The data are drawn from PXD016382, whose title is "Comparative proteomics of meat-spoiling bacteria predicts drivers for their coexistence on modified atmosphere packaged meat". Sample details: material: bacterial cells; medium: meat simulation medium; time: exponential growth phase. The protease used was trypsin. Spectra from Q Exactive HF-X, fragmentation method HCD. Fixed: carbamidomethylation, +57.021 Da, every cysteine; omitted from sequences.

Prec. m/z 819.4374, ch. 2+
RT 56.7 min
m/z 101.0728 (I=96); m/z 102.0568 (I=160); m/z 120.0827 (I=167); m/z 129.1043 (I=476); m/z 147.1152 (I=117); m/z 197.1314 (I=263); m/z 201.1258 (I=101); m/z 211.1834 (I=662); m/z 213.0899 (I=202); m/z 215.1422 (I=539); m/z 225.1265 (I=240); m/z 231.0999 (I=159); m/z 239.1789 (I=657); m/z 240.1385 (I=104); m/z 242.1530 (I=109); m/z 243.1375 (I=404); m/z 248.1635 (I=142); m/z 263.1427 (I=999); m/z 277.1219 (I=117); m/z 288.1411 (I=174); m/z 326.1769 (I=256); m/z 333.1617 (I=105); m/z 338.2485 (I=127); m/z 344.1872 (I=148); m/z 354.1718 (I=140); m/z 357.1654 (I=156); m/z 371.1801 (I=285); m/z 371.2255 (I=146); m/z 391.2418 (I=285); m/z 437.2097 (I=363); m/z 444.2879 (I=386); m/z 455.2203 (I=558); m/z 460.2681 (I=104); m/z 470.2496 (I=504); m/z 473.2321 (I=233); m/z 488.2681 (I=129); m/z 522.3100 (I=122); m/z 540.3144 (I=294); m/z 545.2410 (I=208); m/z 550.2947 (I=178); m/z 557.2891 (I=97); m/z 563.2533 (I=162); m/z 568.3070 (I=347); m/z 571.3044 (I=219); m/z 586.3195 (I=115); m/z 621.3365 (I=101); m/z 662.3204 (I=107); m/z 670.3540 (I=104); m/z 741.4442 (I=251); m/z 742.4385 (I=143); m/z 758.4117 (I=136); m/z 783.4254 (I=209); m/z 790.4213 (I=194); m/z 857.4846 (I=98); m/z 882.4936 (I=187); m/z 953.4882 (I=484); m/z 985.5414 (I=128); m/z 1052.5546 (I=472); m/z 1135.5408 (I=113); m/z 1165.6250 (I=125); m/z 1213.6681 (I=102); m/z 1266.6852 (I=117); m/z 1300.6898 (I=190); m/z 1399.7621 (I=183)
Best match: ELETIVGFQTEKPF
Estimated confidence: 99%
Other contenders: none in contention
Modifications: none
Matched intensity: 39%
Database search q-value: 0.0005
Neutral mass: 1636.860 Da
Termini: one end was not made by the enzyme
Order not fixed by the main ion series: E1-L2, G7-Q9, T10-E11, P13-F14
Ion assignments:
- 263.14: y2
- 391.24: y3
- 621.34: y5
- 953.49: y8
- 1052.55: y9
- 1165.63: y10
- 1266.69: y11
- 243.14: b2
- 473.23: b4
- 586.32: b5
- 225.13: b2-H2O
- 354.17: b3-H2O
- 455.22: b4-H2O
- 568.31: b5-H2O
- 102.06: a1
- 215.14: a2
- 344.19: a3
- 333.16: GFQ internal
- 101.07: imm Q
- 120.08: imm F